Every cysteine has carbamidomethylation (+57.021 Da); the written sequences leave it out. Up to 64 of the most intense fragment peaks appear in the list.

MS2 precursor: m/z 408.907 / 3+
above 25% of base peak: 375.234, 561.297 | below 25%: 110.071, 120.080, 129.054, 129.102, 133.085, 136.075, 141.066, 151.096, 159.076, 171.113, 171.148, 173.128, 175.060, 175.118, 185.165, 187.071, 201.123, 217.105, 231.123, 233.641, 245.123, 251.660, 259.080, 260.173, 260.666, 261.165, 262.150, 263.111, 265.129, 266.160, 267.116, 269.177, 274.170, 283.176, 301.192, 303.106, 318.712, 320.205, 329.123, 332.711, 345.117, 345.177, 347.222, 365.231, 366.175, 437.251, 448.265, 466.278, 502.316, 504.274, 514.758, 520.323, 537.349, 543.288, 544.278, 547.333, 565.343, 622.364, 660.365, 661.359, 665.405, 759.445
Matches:
1) KHVTVVGELSR (confidence 99%)
Modifications: none
Formula: C53H93N17O16
Calculated mass: 1223.6986 Da
Cleavages seen: 9 of 10
Source protein: Vacuolar protein sorting-associated protein 45 (VPS45, Q9NRW7)
Measured neutral mass: 1223.699 Da
Residues whose order the peaks leave open: K1-H2
Fragment annotation: 175.118 y1; 262.150 y2; 375.234 y3; 504.274 y4; 561.297 y5; 660.365 y6; 266.160 b2; 365.231 b3; 466.278 b4; 233.641 b4^2; 565.343 b5; 283.176 b5^2; 332.711 b6^2; 245.123 y2-NH3; 543.288 y5-H2O; 544.278 y5-NH3; 347.222 b3-H2O; 448.265 b4-H2O; 547.333 b5-H2O; 274.170 b5-H2O^2; 537.349 a5; 159.076 internal-GE-CO; 173.128 internal-VT-CO; 187.071 internal-GE; 201.123 internal-VT; 437.251 internal-HVTV; 110.071 H immonium

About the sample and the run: Organism: Homo sapiens. Spectra were acquired by HCD fragmentation.